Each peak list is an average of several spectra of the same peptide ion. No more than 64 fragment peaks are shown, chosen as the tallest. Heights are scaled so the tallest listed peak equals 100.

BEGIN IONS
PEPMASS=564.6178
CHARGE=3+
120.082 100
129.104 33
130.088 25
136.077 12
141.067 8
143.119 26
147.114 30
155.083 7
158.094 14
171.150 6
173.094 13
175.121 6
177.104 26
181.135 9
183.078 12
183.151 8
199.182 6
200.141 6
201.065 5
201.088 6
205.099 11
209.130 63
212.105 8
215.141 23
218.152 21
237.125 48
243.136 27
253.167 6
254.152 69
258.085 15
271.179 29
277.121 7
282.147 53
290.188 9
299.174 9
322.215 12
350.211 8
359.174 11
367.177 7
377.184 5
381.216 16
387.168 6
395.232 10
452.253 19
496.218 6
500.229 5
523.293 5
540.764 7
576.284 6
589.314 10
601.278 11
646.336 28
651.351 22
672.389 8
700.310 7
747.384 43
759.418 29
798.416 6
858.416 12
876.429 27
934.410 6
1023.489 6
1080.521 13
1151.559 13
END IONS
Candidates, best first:
1. (cam)-QLIEAGFETGHAYAK | 0.99
Chemical formula: C76H114N20O24; Monoisotopic mass: 1690.8315 Da; Matched intensity: 63%; Protein match: Nitrite reductase (NADH) large subunit (nirB, P08201); Residues: 619-633
Annotated peaks:
ion	m/z
imm F	120.082
y1-H2O	129.104
y1-NH3	130.088
imm Y	136.077
y1	147.114
a1	158.094
internal-EA-CO	173.094
internal-GF-CO	177.104
internal-EA-H2O	183.078
y2-H2O	200.141
internal-EA	201.088
internal-GF	205.099
internal-IE-CO	215.141
y2	218.152
internal-IE	243.136
a2	271.179
internal-FE	277.121
b2-NH3	282.147
b2	299.174
internal-TGHA	367.177
y3	381.216
b3-NH3	395.232
y4	452.253
b4-H2O	523.293
y10(2+)	540.764
y11(2+)	576.284
y5	589.314
y6	646.336
b6-H2O	651.351
y7	747.384
b7-H2O	798.416
y8-H2O	858.416
y8	876.429
y9	1023.489
y10	1080.521
y11	1151.559

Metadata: Species sampled: Escherichia coli. Fragment ions were generated by HCD.